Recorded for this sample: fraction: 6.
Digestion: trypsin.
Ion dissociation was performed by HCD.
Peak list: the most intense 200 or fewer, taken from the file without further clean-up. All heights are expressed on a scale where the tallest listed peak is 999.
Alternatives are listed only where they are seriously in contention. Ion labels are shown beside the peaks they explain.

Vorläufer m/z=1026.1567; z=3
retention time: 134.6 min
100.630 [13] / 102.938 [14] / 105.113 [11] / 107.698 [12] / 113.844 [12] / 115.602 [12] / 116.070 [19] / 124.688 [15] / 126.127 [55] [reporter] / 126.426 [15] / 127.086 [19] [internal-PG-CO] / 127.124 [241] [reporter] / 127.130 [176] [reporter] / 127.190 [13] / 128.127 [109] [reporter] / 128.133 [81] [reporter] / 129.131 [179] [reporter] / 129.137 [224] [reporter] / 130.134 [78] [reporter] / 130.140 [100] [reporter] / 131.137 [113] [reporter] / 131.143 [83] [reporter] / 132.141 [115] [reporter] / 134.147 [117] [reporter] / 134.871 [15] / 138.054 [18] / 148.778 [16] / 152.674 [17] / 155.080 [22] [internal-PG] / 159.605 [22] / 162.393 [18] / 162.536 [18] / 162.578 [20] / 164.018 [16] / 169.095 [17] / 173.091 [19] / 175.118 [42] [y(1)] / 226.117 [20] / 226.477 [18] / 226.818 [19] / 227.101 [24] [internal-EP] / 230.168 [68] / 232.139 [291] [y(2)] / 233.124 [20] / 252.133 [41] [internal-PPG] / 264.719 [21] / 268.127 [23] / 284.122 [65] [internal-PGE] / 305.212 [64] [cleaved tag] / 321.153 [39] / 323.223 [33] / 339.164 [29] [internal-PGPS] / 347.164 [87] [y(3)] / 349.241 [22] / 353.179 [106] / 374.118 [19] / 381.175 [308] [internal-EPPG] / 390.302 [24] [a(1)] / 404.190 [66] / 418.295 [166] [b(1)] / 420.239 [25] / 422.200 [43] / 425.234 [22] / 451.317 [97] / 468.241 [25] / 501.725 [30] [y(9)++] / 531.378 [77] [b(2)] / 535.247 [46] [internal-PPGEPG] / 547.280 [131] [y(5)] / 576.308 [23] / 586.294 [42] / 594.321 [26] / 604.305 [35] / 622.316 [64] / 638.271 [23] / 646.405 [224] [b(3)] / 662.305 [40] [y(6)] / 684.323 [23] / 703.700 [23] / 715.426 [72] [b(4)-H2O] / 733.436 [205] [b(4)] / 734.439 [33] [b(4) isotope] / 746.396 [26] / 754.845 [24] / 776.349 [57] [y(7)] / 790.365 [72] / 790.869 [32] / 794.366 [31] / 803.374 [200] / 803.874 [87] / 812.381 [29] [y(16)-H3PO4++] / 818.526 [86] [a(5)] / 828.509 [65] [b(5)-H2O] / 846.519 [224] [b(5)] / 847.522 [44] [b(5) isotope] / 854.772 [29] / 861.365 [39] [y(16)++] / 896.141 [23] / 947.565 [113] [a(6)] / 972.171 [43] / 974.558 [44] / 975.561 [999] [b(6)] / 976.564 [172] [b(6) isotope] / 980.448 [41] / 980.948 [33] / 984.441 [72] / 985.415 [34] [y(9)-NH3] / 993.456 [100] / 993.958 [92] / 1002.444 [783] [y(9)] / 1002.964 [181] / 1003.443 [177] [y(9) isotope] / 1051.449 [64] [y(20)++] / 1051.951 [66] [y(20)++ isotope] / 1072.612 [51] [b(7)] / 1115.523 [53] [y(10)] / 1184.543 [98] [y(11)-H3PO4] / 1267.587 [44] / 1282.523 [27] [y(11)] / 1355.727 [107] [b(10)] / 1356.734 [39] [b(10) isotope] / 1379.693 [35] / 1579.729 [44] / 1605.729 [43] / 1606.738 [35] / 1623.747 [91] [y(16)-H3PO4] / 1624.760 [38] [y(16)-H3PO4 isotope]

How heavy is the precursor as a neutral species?
3075.448 Da, the result of (m/z minus 1.00728) times 3.

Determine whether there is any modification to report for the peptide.
Yes. Reportable: a TMTpro tag on the N-terminus and phosphorylation on S16.

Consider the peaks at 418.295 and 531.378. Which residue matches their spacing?
The difference is 113.083, which corresponds to leucine or isoleucine (L/I), residue mass 113.084.

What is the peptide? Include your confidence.
[TMTpro]-LLDSLEPPGEPGPSTS[Phospho]IPENDTVDGR, probability 0.95

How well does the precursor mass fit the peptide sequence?
With a calculated m/z of 1026.1609, the error comes to -4.1 ppm.

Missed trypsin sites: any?
Zero missed sites.

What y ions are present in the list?
y1, y2, y3, y5, y6, y7, y9, y10, y11, y16 and y20.